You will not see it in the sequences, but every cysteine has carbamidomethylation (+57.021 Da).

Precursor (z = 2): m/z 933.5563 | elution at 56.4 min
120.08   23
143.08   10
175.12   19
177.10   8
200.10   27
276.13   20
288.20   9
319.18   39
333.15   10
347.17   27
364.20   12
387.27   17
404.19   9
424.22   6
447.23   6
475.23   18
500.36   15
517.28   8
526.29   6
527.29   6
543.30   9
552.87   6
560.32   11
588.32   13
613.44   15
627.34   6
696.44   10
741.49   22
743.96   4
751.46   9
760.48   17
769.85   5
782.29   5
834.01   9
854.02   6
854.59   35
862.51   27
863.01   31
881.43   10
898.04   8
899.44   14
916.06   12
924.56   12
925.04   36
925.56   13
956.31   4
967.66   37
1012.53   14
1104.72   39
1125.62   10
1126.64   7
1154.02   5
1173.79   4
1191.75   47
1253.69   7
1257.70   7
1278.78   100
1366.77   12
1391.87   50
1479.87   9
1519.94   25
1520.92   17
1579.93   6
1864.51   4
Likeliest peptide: AAGFQLSSHLLQLIVLR, 90%
Chemical formula: C86H144N24O22 | Calculated monoisotopic mass: 1865.0887 Da | Mass error: +5.0 ppm | Matched intensity: 82% | Backbone bonds with an ion: 16 of 16 | From protein: Calpain-9 (CAPN9, O14815) | Observed mass: 1865.098 Da
Peak identities: 120.08 is imm(F) | 143.08 is b2 | 175.12 is y1 | 200.10 is b3 | 288.20 is y2 | 319.18 is a4 | 333.15 is int. GFQ | 347.17 is b4 | 387.27 is y3 | 404.19 is int. AGFQ | 447.23 is a5 | 475.23 is b5 | 500.36 is y4 | 552.87 is y9 2+ | 560.32 is a6 | 588.32 is b6 | 613.44 is y5 | 627.34 is b12 2+ | 696.44 is y12 2+ | 741.49 is y6 | 751.46 is y13-H2O 2+ | 760.48 is y13 2+ | 834.01 is y14 2+ | 854.02 is y15-NH3 2+ | 854.59 is y7 | 862.51 is y15 2+ | 863.01 is y15 2+ isotope | 881.43 is b9-H2O | 898.04 is y16 2+ | 899.44 is b9 | 924.56 is prec-H2O 2+ | 925.04 is prec-NH3 2+ | 967.66 is y8 | 1012.53 is b10 | 1104.72 is y9 | 1125.62 is b11 | 1191.75 is y10 | 1278.78 is y11 | 1366.77 is b13 | 1391.87 is y12 | 1519.94 is y13

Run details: The sample was obtained from Homo sapiens. Enzyme: trypsin. Ions fragmented via HCD.